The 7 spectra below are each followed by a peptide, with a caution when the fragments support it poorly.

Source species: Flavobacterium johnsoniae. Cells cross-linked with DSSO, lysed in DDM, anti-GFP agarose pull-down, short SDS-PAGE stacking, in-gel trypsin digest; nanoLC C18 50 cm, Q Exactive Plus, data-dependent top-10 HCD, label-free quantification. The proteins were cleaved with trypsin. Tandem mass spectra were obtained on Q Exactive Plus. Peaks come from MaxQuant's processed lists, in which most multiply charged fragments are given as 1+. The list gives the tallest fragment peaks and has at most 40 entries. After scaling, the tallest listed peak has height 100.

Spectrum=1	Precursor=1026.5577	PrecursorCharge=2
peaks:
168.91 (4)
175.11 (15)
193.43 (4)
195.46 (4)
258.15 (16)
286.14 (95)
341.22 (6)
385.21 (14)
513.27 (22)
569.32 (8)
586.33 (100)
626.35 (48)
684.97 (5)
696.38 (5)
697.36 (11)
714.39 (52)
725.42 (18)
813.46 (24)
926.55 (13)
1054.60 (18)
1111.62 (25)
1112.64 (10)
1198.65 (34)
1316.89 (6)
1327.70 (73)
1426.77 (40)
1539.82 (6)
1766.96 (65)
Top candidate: unidentified
Observed mass: 2051.101 Da

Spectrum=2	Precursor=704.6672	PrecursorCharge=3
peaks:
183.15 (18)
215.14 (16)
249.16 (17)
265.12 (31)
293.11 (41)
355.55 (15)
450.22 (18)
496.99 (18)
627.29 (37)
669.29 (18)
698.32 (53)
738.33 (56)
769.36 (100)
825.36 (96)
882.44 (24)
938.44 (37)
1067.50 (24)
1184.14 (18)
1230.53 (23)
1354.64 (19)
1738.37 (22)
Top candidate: [Acetyl]-QWAQAAAIYELSSSNSESK, 85%
Calculated monoisotopic mass: 2110.9807 Da; Observed mass: 2110.980 Da; Order not shown by the fragments: Q1-A5, Y9-E10, S13-N15, S16-K19
Assignments:
  769.36 b7
  825.36 y8
  738.33 y7
  698.32 b6
  293.11 internal YE
  938.44 y9
  627.29 b5
  265.12 internal YE-CO
  882.44 b8
  1230.53 y11
  450.22 y4

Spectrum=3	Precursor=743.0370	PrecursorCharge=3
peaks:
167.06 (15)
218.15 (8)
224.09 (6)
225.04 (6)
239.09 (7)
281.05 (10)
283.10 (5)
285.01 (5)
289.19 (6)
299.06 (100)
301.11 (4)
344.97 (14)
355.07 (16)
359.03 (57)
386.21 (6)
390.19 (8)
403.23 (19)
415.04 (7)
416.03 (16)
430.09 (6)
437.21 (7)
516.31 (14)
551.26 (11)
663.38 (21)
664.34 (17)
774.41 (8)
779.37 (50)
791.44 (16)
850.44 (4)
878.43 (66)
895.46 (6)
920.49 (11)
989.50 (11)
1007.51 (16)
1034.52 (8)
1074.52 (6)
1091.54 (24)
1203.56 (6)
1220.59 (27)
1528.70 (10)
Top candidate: no peptide assigned
Observed mass: 2226.089 Da

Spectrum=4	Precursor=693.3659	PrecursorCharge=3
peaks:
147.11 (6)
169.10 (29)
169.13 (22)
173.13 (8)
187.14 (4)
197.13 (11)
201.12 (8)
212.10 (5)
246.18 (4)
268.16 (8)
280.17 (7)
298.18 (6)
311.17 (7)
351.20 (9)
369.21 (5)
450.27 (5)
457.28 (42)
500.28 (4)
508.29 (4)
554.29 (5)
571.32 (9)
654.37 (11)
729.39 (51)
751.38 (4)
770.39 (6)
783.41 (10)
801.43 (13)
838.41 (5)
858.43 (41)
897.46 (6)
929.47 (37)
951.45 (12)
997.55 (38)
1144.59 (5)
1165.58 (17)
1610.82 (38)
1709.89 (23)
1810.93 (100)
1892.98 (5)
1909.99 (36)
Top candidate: APVTVANFITLAEGTNPNVK + a sodium ion in place of a proton (+21.982 Da) (site open), 90%
Observed mass: 2077.076 Da
Assignments:
  1810.93 y17
  729.39 y7
  457.28 y4
  1610.82 y15
  1909.99 y18
  169.10 b2
  1709.89 y16
  169.13 internal PV-CO
  1165.58 y11
  951.45 y9
  197.13 internal PV
  783.41 b8-NH3
  571.32 y5
  351.20 b4-H2O
  268.16 b3
  173.13 internal VT-CO
  201.12 internal VT
  280.17 internal PVT-H2O
  311.17 internal PNV
  147.11 y1
  770.39 y14++
  298.18 internal PVT
  897.46 y17-NH3++
  554.29 y5-NH3
  1892.98 y18-NH3
  369.21 b4
  212.10 internal NP
  450.27 b5-H2O
  246.18 y2

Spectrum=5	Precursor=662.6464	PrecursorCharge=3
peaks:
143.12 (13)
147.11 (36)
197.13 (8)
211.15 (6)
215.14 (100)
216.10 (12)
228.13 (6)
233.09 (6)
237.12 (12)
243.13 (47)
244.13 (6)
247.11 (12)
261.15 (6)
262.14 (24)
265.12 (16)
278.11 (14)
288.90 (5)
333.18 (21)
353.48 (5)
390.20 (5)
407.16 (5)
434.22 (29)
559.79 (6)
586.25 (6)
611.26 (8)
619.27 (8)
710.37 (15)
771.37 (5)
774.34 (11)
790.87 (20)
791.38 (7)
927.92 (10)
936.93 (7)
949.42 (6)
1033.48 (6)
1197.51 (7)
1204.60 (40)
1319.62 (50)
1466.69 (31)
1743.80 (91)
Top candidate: no reliable match
Observed mass: 1984.917 Da

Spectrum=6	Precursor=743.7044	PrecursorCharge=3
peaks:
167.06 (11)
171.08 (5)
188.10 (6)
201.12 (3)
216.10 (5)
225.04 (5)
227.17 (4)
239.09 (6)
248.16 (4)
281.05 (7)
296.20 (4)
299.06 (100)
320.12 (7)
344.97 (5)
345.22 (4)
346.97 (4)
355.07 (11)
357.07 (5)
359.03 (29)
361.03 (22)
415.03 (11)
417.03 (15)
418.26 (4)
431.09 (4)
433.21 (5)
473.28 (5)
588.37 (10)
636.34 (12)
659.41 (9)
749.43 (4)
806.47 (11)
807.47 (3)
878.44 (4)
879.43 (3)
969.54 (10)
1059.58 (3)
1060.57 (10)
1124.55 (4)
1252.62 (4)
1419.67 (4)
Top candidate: GFDLLVFGQGAGGNM[Oxidation]IYQGLR, 90%
Calculated monoisotopic mass: 2228.1048 Da; Observed mass: 2228.091 Da; Order not shown by the fragments: G1-D3, L5-A11, G12-M15, G19-R21
Assignments:
  636.34 y5
  320.12 b3
  473.28 y4
  433.21 b4
  345.22 y3
  1124.55 y10
  749.43 y6

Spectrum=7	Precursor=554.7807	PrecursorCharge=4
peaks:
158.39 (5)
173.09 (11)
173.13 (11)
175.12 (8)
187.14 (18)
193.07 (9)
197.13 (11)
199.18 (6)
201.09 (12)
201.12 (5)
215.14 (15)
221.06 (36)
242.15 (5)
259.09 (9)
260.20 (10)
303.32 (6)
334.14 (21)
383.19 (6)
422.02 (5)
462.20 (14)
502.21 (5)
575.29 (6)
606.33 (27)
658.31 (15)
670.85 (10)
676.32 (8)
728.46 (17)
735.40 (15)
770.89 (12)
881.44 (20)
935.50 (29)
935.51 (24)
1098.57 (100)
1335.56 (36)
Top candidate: M[Dioxidation]GLQLTAEEIYSINHHSLK, 90%
Calculated monoisotopic mass: 2215.0943 Da; Observed mass: 2215.094 Da; Order not shown by the fragments: M1-G2, A7-E8, S12-I13, N14-S17, L18-K19
Assignments:
  1098.57 y9
  221.06 b2
  606.33 y10++
  935.51 y8
  334.14 b3
  187.14 internal LT-CO
  215.14 internal LT
  735.40 y6
  658.31 b6-H2O
  462.20 b4
  201.09 internal AE
  770.89 y13++
  173.09 internal TA
  197.13 internal LT-H2O
  173.13 internal SI-CO
  260.20 y2
  670.85 y11++
  259.09 internal EE
  193.07 a2
  676.32 b6
  575.29 b5
  201.12 internal SI
  242.15 internal LQ